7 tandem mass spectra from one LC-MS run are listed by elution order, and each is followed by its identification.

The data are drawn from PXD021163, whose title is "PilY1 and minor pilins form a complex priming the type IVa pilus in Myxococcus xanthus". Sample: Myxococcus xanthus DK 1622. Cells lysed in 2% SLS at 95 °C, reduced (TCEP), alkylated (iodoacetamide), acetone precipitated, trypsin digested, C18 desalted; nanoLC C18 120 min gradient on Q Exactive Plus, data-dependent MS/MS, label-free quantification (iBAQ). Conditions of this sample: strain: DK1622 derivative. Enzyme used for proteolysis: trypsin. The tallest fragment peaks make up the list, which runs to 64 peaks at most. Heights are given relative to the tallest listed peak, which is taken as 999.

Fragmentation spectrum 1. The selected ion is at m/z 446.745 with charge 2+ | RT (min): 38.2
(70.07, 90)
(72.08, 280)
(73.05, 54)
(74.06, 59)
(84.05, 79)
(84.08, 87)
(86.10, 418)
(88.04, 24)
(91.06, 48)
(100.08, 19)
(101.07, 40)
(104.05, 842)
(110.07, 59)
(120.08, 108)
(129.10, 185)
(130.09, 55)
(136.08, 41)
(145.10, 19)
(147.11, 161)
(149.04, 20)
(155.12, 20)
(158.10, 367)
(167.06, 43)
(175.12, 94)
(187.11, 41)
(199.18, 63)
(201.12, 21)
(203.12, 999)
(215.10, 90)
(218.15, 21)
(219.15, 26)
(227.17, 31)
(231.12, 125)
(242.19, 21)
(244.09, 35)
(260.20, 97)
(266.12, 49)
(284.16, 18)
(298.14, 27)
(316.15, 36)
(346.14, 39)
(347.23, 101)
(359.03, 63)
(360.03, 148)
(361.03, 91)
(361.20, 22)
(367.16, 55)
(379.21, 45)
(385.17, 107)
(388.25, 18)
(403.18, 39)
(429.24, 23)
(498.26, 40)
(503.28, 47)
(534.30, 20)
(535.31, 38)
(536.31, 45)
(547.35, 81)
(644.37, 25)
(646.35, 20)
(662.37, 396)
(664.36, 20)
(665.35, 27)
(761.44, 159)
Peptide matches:
  MVDVTSLK - 99%
Formula: C38H69N9O13S
Theoretical neutral mass: 891.4736 Da
Order not shown by the fragments: V4-T5
Fragment assignments: 72.08: imm(V) | 74.06: imm(T) | 84.08: imm(K-17) | 86.10: imm(L/I) | 88.04: imm(D) | 104.05: imm(M) | 129.10: y1-18 | 130.09: y1-17 | 147.11: y1 | 187.11: VD-28 internal | 201.12: VT internal | 203.12: a2 | 215.10: VD internal | 231.12: b2 | 242.19: y2-18 | 260.20: y2 | 298.14: DVT-18 internal | 316.15: DVT internal | 346.14: b3 | 347.23: y3 | 403.18: DVTS internal | 547.35: y5 | 644.37: y6-18 | 662.37: y6 | 761.44: y7

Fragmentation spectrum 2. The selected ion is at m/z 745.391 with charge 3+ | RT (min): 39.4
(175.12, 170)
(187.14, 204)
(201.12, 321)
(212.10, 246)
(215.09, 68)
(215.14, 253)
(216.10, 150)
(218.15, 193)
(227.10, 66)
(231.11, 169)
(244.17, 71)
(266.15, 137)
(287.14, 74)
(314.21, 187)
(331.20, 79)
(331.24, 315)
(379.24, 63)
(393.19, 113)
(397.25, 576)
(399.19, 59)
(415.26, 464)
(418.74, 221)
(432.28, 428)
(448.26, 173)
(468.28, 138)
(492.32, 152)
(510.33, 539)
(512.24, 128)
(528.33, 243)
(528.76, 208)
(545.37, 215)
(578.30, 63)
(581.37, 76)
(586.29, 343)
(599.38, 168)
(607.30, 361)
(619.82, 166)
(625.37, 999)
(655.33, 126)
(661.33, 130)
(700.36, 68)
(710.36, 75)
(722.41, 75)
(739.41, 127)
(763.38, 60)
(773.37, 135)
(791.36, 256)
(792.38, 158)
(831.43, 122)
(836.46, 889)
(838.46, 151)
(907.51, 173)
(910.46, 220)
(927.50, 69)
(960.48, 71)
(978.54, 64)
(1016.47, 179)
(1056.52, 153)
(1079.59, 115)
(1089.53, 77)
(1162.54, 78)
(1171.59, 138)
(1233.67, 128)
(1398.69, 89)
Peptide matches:
  GPHTPTAEPPAVTAAPNPPGGVAK - 90%
Formula: C99H156N28O31
Theoretical neutral mass: 2233.1491 Da
Order not shown by the fragments: G1-T4, P5-E8, P9-A11, P18-V22, A23-K24
Fragment assignments: 201.12: y2-17 | 212.10: PGG internal | 218.15: y2 | 266.15: PPA internal | 393.19: b4 | 399.19: PTAE internal | 418.74: y9^2 | 528.76: b11^2 | 578.30: b12^2 | 619.82: b13-18^2 | 625.37: y7 | 655.33: b14-18^2 | 722.41: y16^2 | 739.41: y8 | 763.38: a8 | 773.37: b8-18 | 791.36: b8 | 836.46: y9 | 907.51: y10 | 978.54: y11 | 1056.52: b11 | 1079.59: y12 | 1398.69: b15

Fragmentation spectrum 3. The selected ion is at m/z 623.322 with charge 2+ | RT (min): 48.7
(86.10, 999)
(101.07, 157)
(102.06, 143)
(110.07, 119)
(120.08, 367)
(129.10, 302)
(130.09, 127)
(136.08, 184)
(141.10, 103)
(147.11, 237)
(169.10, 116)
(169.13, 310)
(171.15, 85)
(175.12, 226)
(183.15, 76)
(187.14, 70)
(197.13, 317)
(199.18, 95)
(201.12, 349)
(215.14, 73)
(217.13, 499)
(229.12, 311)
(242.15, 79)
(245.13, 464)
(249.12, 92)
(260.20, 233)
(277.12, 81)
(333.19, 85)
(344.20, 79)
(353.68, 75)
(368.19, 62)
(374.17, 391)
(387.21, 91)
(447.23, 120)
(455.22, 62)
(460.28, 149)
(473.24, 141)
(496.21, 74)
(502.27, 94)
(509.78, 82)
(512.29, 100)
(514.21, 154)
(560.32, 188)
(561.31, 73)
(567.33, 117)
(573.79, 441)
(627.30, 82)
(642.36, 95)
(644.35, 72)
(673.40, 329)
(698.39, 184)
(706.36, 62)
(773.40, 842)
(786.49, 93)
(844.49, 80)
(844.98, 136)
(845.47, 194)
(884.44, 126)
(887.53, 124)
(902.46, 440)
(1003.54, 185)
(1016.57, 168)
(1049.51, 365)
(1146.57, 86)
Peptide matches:
  VPFEPTDAELK - 99%
Formula: C57H88N12O19
Theoretical neutral mass: 1244.6289 Da
Order not shown by the fragments: P5-D7, A8-E9
Fragment assignments: 86.10: imm(L/I) | 102.06: imm(E) | 120.08: imm(F) | 129.10: y1-18 | 130.09: y1-17 | 147.11: y1 | 169.13: a2 | 197.13: b2 | 217.13: PF-28 internal | 245.13: PF internal | 249.12: FE-28 internal | 260.20: y2 | 277.12: FE internal | 344.20: b3 | 374.17: PFE internal | 387.21: y7^2 | 460.28: y4 | 473.24: b4 | 514.21: PTDAE internal | 573.79: y10^2 | 627.30: PTDAEL internal | 773.40: y7 | 884.44: y8-18 | 1049.51: y9 | 1146.57: y10
Apparently also in the isolation window: VEETLLINTGR, 2+, precursor 622.85. Ions: 175.12: y1 | 229.12: b2 | 333.19: y3 | 447.23: y4 | 560.32: y5 | 673.40: y6 | 786.49: y7 | 887.53: y8 | 1016.57: y9

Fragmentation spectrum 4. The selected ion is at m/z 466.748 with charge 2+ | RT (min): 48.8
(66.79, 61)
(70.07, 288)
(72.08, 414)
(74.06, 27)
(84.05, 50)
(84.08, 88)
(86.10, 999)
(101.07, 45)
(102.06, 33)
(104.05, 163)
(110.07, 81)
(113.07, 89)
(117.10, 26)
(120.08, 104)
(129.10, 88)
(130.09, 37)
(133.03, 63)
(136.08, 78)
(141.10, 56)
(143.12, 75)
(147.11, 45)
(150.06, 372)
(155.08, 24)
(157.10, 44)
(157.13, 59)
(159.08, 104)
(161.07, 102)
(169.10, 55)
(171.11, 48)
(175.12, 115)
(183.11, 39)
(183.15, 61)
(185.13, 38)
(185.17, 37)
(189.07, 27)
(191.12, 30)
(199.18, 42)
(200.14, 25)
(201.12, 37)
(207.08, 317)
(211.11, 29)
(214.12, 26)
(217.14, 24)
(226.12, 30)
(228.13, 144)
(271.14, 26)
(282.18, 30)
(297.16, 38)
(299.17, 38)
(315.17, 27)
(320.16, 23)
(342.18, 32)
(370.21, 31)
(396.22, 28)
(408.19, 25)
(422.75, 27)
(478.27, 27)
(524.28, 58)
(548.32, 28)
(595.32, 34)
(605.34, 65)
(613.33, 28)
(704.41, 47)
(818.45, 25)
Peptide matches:
  VQAAATALGM - 99%
Formula: C39H69N11O13S
Theoretical neutral mass: 931.4797 Da
Order not shown by the fragments: V1-Q2, A5-A7
Fragment assignments: 72.08: imm(V) | 74.06: imm(T) | 84.05: imm(Q-17) | 86.10: imm(L/I) | 101.07: imm(Q) | 104.05: imm(M) | 143.12: LG-28 internal | 150.06: y1 | 157.13: AL-28 internal | 171.11: LG internal | 185.13: AL internal | 189.07: y2-18 | 200.14: a2 | 207.08: y2 | 211.11: b2-17 | 214.12: AAA internal | 228.13: b2 | 271.14: QAA internal | 299.17: b3 | 315.17: AAAT internal | 320.16: y3 | 342.18: QAAA internal | 370.21: b4 | 524.28: b6-18 | 595.32: b7-18 | 613.33: b7

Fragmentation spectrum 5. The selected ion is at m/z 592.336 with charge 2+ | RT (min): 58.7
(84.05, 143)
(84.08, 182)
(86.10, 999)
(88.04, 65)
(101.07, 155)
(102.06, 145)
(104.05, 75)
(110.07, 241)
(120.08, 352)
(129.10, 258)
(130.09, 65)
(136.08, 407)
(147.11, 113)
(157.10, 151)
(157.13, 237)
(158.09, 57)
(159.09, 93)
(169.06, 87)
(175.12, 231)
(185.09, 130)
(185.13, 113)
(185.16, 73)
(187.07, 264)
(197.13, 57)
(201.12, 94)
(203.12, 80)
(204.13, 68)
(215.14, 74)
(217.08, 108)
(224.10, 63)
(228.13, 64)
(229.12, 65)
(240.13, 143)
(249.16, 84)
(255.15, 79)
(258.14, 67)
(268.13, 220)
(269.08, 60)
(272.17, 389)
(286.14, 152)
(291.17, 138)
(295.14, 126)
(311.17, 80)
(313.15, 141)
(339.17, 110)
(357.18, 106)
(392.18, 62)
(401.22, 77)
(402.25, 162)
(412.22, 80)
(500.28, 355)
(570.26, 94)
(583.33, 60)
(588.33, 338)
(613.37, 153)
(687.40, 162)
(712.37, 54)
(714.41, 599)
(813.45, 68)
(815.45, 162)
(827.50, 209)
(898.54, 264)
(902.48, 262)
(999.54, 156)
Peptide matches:
  EGVAITLVEPR - 99%
Formula: C52H90N14O17
Theoretical neutral mass: 1182.6608 Da
Order not shown by the fragments: E1-G2
Fragment assignments: 84.05: imm(E-18) | 86.10: imm(L/I) | 102.06: a1 | 129.10: GV-28 internal | 157.10: GV internal | 157.13: AI-28 internal | 158.09: y1-17 | 169.06: b2-18 | 175.12: y1 | 185.13: AI internal | 187.07: b2 | 197.13: IT-18 internal | 201.12: VE-28 internal | 215.14: IT internal | 228.13: GVA internal | 229.12: VE internal | 255.15: y2-17 | 258.14: a3 | 268.13: b3-18 | 272.17: y2 | 286.14: b3 | 339.17: b4-18 | 357.18: b4 | 401.22: y3 | 500.28: y4 | 583.33: precursor-18^2 | 613.37: y5 | 714.41: y6 | 827.50: y7 | 898.54: y8

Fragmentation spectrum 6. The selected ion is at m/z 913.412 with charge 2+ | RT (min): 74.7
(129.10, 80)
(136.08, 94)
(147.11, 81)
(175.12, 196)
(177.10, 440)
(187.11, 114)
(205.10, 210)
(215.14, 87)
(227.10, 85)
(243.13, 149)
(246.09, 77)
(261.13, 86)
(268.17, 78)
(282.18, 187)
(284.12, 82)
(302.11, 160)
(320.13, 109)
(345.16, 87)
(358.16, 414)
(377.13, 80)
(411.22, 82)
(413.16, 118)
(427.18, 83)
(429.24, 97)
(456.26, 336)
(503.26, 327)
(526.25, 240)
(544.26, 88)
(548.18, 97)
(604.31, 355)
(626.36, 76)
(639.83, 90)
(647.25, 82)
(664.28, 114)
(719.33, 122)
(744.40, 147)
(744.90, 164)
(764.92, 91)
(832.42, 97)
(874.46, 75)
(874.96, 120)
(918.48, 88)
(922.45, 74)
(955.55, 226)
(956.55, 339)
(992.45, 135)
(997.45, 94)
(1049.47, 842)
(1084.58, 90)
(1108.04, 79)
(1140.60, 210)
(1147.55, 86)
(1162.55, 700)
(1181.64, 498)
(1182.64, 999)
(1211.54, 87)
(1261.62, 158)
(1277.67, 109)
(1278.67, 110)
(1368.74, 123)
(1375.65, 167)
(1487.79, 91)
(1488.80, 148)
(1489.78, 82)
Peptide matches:
  STMMNVLGC(cam)LDTPSSGR - 99%
Formula: C72H124N22O27S3
Theoretical neutral mass: 1824.8168 Da
Order not shown by the fragments: S1-M3, P13-G16
Fragment assignments: 175.12: y1 | 302.11: b3-18 | 320.13: b3 | 345.16: MNV internal | 377.13: MMN internal | 503.26: y5 | 548.18: b5-17 | 604.31: y6 | 647.25: b6-17 | 664.28: b6 | 719.33: y7 | 832.42: y8 | 992.45: y9 | 1049.47: y10 | 1162.55: y11 | 1261.62: y12 | 1375.65: y13
Apparently also in the isolation window: IEDVSVPEPGEGELLLK, 2+, precursor 912.49. Ions: 147.11: y1 | 243.13: b2 | 358.16: b3 | 544.26: b5 | 955.55: y9 | 1084.58: y10 | 1181.64: y11

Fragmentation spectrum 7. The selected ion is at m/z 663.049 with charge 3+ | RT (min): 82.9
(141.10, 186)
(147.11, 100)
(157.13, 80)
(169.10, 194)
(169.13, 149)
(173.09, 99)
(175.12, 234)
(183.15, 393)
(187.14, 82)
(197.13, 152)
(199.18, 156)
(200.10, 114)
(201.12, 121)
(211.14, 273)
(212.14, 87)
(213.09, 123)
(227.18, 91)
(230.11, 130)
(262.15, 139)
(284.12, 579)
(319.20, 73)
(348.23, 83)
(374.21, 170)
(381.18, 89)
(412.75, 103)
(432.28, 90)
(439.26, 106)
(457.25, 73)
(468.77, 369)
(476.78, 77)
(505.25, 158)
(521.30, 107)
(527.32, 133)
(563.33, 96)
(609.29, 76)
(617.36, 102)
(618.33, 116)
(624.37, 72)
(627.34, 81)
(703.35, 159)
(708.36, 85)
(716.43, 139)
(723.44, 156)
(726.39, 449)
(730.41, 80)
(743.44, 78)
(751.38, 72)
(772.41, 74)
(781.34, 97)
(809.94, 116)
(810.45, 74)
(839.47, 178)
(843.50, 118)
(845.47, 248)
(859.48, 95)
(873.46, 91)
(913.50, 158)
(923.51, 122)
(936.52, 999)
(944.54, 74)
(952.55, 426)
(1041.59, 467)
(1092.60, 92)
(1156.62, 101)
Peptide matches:
  ILKGDPVTAGVPLYMLTAK - 99%
Formula: C92H155N21O25S
Theoretical neutral mass: 1986.1224 Da
Order not shown by the fragments: K3-D5, T17-A18
Fragment assignments: 147.11: y1 | 169.13: b3-18^2 | 199.18: a2 | 201.12: y2-17 | 227.18: b2 | 230.11: TAG internal | 319.20: y3 | 374.21: PLY internal | 412.75: b8^2 | 432.28: y4 | 439.26: b9-18^2 | 468.77: y8^2 | 476.78: b10^2 | 505.25: PLYM internal | 527.32: b5 | 563.33: y5 | 618.33: PLYML internal | 624.37: b6 | 723.44: b7 | 726.39: y6 | 839.47: y7 | 936.52: y8 | 952.55: b10 | 1092.60: y10